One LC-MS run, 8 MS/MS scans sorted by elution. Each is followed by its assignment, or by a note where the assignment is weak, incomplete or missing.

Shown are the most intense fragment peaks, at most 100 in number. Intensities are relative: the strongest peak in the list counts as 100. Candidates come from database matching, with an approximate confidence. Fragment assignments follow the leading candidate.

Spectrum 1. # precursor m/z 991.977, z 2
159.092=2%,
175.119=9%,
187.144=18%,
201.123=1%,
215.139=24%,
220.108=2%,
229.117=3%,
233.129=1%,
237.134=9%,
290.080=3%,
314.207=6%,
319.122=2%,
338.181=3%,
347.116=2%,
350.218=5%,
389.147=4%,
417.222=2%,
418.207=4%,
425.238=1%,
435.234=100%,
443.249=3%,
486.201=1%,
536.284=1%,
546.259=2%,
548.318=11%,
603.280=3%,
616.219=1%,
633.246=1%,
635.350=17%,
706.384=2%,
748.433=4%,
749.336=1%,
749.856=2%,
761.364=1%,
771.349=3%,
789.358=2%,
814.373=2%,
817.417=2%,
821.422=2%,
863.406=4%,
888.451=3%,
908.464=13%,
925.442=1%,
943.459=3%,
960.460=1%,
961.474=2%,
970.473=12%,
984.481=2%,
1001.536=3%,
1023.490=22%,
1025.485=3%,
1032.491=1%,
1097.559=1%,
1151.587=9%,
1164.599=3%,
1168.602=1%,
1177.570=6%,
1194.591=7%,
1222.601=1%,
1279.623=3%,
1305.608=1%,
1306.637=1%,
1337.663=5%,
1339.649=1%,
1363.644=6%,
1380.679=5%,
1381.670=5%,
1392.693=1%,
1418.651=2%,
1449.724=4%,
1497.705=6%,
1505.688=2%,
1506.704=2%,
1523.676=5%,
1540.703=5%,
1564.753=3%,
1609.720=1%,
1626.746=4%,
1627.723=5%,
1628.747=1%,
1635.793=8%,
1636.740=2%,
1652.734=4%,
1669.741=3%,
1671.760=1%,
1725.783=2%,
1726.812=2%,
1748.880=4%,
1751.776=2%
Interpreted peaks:
- 159.09: imm W
- 175.12: y1
- 187.14: a2
- 201.12: internal LS
- 215.14: b2
- 229.12: internal VE
- 290.08: internal EC[Carbamidomethyl]
- 314.21: b3
- 319.12: internal C[Carbamidomethyl]W-CO
- 338.18: y2
- 347.12: internal C[Carbamidomethyl]W
- 389.15: internal VEC[Carbamidomethyl]
- 417.22: y3-H2O
- 418.21: y3-NH3
- 425.24: b4-H2O
- 435.23: y3
- 443.25: b4
- 548.32: y4
- 603.28: b5
- 633.25: internal C[Carbamidomethyl]WK[Carbamyl]D
- 635.35: y5
- 748.43: y6
- 761.36: a6
- 771.35: b6-H2O
- 789.36: b6
- 908.46: y7
- 960.46: b7
- 1023.49: y8
- 1177.57: y9-NH3
- 1194.59: y9
- 1363.64: y10-NH3
- 1380.68: y10
- 1381.67: y10 isotope
- 1523.68: y11-NH3
- 1540.70: y11
- 1628.75: b13-NH3
- 1669.74: y12
- 1751.78: y13-NH3
Leading candidate: TLVEC[Carbamidomethyl]WK[Carbamyl]DC[Carbamidomethyl]LSIPYR
Confidence: 99%
Lower-ranked matches: none
Explained intensity: 67%
Order not fixed by the main ion series: T1-L2

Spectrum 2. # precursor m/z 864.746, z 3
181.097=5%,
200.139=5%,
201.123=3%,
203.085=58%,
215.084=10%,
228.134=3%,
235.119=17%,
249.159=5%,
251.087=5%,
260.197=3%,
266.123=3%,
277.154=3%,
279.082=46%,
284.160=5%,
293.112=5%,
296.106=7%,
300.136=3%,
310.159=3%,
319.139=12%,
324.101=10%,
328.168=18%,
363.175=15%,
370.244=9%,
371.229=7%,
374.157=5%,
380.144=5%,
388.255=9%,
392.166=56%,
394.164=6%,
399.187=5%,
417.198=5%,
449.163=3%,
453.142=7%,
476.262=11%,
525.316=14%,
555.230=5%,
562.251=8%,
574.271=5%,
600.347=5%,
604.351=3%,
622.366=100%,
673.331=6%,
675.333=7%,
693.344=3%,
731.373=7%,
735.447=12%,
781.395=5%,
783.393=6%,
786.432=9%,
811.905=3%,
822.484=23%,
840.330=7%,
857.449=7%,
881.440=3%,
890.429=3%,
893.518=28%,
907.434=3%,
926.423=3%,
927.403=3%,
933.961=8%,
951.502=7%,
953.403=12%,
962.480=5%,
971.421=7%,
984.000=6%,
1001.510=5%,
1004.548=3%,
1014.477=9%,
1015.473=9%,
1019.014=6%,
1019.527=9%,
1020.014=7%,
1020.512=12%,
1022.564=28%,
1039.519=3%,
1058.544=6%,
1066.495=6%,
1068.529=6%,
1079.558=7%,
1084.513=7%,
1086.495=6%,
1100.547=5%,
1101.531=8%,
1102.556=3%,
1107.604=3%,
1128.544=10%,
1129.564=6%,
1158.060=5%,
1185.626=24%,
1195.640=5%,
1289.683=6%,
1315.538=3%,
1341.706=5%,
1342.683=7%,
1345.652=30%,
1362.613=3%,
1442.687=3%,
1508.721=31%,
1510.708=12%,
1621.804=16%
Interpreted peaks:
- 201.12: internal SI
- 215.08: b2-CH4SO
- 235.12: internal PH
- 249.16: internal LY-CO
- 251.09: a2
- 260.20: y2
- 266.12: internal HQ
- 277.15: internal LY
- 279.08: b2
- 293.11: internal YE
- 296.11: internal YC[Carbamidomethyl]-CO
- 324.10: internal YC[Carbamidomethyl]
- 328.17: b3-CH4SO
- 363.18: internal PHQ
- 370.24: y3-H2O
- 371.23: y3-NH3
- 374.16: b3-H2O
- 380.14: internal YDT
- 388.26: y3
- 392.17: b3
- 417.20: internal DTSI
- 453.14: internal C[Carbamidomethyl]YE
- 476.26: internal LPHQ
- 525.32: y4
- 555.23: b4
- 622.37: y5
- 673.33: y11 2+
- 735.45: y6
- 822.48: y7
- 840.33: b7-H2O
- 893.52: y8
- 953.40: b8-H2O
- 971.42: b8
- 1004.55: y9-H2O
- 1020.51: b9-CH4SO
- 1022.56: y9
- 1066.50: b9-H2O
- 1084.51: b9
- 1185.63: y10
- 1345.65: y11
- 1508.72: y12
- 1621.80: y13
Leading candidate: M[Oxidation]MLYDTSILYC[Carbamidomethyl]YEASLPHQIK
Confidence: 80%
Lower-ranked matches: MM[Oxidation]LYDTSILYC[Carbamidomethyl]YEASLPHQIK (15%)

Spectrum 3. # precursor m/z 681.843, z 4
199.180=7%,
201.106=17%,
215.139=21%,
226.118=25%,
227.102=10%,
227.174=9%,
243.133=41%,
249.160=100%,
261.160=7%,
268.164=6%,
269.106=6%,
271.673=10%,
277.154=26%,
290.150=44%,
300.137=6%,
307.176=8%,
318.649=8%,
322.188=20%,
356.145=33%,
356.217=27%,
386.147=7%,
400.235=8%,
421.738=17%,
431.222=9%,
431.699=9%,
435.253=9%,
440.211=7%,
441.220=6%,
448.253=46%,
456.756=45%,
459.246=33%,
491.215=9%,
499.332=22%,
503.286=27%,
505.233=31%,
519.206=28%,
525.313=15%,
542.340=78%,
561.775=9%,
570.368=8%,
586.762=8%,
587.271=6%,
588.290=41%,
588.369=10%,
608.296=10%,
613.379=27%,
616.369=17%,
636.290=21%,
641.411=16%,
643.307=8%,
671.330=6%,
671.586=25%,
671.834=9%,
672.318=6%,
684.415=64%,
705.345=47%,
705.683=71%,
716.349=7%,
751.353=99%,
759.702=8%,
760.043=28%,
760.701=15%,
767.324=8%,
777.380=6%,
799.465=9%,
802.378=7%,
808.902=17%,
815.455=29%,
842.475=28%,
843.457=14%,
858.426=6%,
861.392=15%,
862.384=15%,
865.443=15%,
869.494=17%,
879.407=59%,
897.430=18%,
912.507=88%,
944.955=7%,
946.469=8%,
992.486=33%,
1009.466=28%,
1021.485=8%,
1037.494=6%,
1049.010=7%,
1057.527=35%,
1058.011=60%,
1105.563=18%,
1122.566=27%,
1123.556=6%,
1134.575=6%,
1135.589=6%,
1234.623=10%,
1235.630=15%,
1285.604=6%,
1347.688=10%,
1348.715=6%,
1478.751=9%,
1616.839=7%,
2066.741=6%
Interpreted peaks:
- 322.19: y2
- 356.22: internal LEL
- 386.15: internal PQC[Carbamidomethyl]
- 431.22: b3-NH3
- 431.70: y6-NH3 2+
- 440.21: y6 2+
- 448.25: b3
- 459.25: y3
- 588.29: y4
- 636.29: internal PQC[Carbamidomethyl]LH
- 705.35: y16 3+
- 705.68: y16 3+ isotope
- 751.35: y5
- 759.70: y17 3+
- 858.43: b13-NH3 2+
- 861.39: y6-H2O
- 862.38: y6-NH3
- 879.41: y6
- 944.96: y14 2+
- 992.49: y7
- 1049.01: y16-NH3 2+
- 1057.53: y16 2+
- 1105.56: y8
- 1234.62: y9
- 1347.69: y10
- 1478.75: y11
Leading candidate: [Carbamyl]-YLKYPQC[Carbamidomethyl]LHMLELLQYEHFR
Confidence: 98%
Lower-ranked matches: none
Explained intensity: 32%
Order not fixed by the main ion series: Y1-K3, P5-Q6, C7-H9, F19-R20

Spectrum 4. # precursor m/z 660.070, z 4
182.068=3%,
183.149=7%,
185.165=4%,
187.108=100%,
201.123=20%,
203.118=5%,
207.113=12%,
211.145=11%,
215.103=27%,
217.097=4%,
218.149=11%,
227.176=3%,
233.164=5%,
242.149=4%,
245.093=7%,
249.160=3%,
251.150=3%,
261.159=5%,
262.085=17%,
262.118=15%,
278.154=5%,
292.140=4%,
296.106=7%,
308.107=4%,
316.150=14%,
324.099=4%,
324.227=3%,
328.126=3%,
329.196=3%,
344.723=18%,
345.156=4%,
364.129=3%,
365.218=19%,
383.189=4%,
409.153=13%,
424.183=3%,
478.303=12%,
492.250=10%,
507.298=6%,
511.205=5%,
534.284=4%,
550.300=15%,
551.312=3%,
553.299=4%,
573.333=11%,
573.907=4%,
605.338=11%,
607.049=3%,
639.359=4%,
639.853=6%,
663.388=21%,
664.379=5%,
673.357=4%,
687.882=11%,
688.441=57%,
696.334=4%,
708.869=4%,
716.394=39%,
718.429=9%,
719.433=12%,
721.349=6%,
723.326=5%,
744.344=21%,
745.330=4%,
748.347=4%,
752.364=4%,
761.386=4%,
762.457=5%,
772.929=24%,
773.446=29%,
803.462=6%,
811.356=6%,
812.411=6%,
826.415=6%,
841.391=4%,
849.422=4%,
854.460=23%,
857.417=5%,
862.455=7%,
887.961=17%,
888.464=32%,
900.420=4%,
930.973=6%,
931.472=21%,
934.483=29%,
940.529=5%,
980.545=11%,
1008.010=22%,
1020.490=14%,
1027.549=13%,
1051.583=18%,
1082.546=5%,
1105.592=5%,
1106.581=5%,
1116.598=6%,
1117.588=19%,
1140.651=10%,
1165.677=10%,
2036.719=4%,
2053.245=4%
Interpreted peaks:
- 183.15: internal PI-CO
- 187.11: a2
- 201.12: y2-NH3
- 211.15: internal PI
- 215.10: b2
- 218.15: y2
- 227.18: internal IL
- 233.16: internal LF-CO
- 251.15: internal HL
- 261.16: internal LF
- 262.09: internal NM[Oxidation]
- 262.12: internal FN
- 292.14: internal GPH
- 296.11: internal C[Carbamidomethyl]Y-CO
- 308.11: internal FC[Carbamidomethyl]
- 324.10: internal C[Carbamidomethyl]Y
- 324.23: internal PIL
- 344.72: y6 2+
- 365.22: y3
- 409.15: internal FNM[Oxidation]
- 478.30: y4
- 639.36: y11 2+
- 687.88: y12 2+
- 688.44: y6
- 716.39: y13 2+
- 721.35: y18 3+
- 772.93: y14 2+
- 803.46: y7
- 854.46: y15 2+
- 934.48: y16 2+
- 940.53: y8
- 1008.01: y17 2+
- 1027.55: y9
- 1140.65: y10
Leading candidate: DVFNM[Oxidation]FC[Carbamidomethyl]YLGPHLSHDPILFAK
Confidence: 99%
Lower-ranked matches: none
Explained intensity: 52%
Order not fixed by the main ion series: D1-V2, F3-N4, P17-I18, A21-K22

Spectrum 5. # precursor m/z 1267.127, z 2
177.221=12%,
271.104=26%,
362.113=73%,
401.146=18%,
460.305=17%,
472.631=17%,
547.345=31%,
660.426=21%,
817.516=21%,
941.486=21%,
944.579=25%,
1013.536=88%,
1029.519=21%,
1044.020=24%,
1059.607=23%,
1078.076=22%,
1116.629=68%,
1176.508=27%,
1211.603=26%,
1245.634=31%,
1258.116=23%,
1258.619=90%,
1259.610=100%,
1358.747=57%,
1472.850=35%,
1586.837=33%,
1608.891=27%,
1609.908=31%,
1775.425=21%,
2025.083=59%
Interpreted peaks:
- 362.11: b3
- 460.31: y4
- 547.35: y5
- 660.43: y6
- 944.58: y9
- 1059.61: y10
- 1078.08: y20-NH3 2+
- 1116.63: y11
- 1258.12: p-H2O 2+
- 1258.62: p-NH3 2+
- 1358.75: y13
- 1608.89: y15
- 1609.91: y15 isotope
- 2025.08: y19
Leading candidate: NSC[Carbamidomethyl]FPTSMHILEGDQGVISSLLK
Confidence: 90%
Lower-ranked matches: none
Explained intensity: 52%
Order not fixed by the main ion series: N1-C3, P5-M8, H9-I10, L11-E12, Q15-V17, S20-K23

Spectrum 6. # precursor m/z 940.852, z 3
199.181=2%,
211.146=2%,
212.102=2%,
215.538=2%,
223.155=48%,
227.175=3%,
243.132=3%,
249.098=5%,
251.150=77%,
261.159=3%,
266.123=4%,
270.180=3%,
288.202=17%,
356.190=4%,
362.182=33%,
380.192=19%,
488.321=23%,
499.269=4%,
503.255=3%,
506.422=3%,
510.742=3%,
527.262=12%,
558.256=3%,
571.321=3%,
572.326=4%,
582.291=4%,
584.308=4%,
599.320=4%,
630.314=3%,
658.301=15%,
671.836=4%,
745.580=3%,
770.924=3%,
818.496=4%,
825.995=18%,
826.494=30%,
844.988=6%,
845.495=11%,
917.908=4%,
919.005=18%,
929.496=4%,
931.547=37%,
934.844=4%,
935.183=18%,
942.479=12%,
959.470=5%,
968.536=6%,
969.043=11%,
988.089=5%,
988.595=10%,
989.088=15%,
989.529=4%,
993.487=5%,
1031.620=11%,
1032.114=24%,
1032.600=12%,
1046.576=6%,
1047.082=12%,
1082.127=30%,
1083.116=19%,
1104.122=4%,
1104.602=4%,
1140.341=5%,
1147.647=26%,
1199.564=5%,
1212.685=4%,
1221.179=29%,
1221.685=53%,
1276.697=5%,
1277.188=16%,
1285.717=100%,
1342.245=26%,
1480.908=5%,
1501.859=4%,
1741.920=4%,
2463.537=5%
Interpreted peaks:
- 199.18: internal LL-CO
- 211.15: internal IP
- 223.16: a2
- 227.18: internal LL
- 243.13: internal LE
- 251.15: b2
- 288.20: y2
- 362.18: b3-H2O
- 380.19: b3
- 488.32: y4
- 499.27: a4
- 527.26: b4
- 658.30: b5
- 818.50: y14 2+
- 931.55: y16 2+
- 934.84: p-H2O 3+
- 935.18: p-NH3 3+
- 959.47: b8
- 988.09: y17 2+
- 988.60: y17 2+ isotope
- 1082.13: y19 2+
- 1147.65: y20 2+
- 1221.18: y21 2+
- 1221.69: y21 2+ isotope
- 1276.70: y22-H2O 2+
- 1277.19: y22-NH3 2+
- 1285.72: y22 2+
- 1342.25: y23 2+
Leading candidate: HLEFMTSIPERPAQLLLLQDSLLR
Confidence: 90%
Lower-ranked matches: none
Explained intensity: 65%
Order not fixed by the main ion series: T6-S7, P9-E10, R11-D20, S21-L22, L23-R24

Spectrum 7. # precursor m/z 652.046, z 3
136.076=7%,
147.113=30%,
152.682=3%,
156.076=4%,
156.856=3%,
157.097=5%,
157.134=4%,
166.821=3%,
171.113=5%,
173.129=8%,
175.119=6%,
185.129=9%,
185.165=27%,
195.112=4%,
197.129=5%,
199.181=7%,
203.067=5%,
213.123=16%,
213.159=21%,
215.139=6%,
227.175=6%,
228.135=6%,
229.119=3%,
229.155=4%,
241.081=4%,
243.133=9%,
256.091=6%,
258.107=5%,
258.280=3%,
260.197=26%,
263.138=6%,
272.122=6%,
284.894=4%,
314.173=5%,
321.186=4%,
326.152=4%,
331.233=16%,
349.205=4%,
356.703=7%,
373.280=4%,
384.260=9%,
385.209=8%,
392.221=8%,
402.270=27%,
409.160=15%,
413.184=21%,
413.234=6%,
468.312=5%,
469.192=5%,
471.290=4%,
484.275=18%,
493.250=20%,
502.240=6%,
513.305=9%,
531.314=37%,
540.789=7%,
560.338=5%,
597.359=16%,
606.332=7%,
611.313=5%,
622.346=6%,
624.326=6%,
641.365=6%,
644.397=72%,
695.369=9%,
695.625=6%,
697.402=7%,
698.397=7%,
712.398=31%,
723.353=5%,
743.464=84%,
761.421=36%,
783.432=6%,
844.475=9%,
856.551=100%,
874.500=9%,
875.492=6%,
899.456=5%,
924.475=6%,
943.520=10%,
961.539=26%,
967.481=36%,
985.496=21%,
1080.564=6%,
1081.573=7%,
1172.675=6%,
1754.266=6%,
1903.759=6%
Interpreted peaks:
- 147.11: y1
- 157.13: internal AL-CO
- 185.13: internal AL
- 185.17: internal LV-CO
- 199.18: internal IL-CO
- 203.07: internal DS
- 213.16: internal LV
- 215.14: internal LE-CO
- 227.18: internal IL
- 243.13: internal LE
- 258.11: internal EQ
- 260.20: y2
- 272.12: internal EAA
- 314.17: internal LEA
- 321.19: b5 2+
- 331.23: y3
- 356.70: b6 2+
- 384.26: b3
- 385.21: internal LEAA
- 392.22: b7 2+
- 402.27: y4
- 493.25: b9 2+
- 513.31: b4
- 531.31: y5
- 540.79: b10-H2O 2+
- 606.33: b11 2+
- 641.37: b5
- 644.40: y6
- 695.37: b6-NH3
- 712.40: b6
- 743.46: y7
- 783.43: b7
- 856.55: y8
- 967.48: b9-H2O
- 985.50: b9
- 1080.56: b10-H2O
- 1081.57: b10-H2O isotope
Leading candidate: [Carbamyl]-VLKEQAADSILVLEAALK
Confidence: 99%
Lower-ranked matches: none
Explained intensity: 65%
Order not fixed by the main ion series: V1-K3, D8-S9

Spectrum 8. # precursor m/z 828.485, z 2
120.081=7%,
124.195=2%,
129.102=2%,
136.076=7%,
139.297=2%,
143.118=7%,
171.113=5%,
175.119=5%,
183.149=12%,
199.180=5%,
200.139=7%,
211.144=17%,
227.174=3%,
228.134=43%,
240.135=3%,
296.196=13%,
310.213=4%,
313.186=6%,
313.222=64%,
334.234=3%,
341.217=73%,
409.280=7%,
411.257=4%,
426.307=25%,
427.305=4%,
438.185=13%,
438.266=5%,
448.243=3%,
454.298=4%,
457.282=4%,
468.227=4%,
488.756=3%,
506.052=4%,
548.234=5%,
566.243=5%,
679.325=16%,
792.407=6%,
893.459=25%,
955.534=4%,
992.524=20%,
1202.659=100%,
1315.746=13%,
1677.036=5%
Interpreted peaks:
- 129.10: y1-H2O
- 143.12: a2
- 171.11: b2
- 183.15: internal LP-CO
- 199.18: internal IL-CO
- 200.14: a3
- 211.14: internal LP
- 227.17: internal IL
- 228.13: b3
- 310.21: internal PLV
- 313.22: a4
- 341.22: b4
- 411.26: internal PLVT
- 426.31: a5
- 438.19: y3
- 454.30: b5
- 548.23: y4-H2O
- 566.24: y4
- 679.33: y5
- 792.41: y6
- 893.46: y7
- 992.52: y8
- 1202.66: y10
- 1315.75: y11
Leading candidate: LGGILPLVTILQC[Carbamidomethyl]MK
Confidence: 99%
Lower-ranked matches: none
Explained intensity: 84%
Order not fixed by the main ion series: L1-G2, P6-L7, C13-K15

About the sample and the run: The sample was taken from Homo sapiens. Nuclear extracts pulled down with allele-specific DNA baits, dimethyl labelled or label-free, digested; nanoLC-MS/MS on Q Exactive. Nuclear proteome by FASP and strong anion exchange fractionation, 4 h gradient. The sample: strain: LoVo. Proteins were digested with trypsin. Peptides were fragmented with HCD.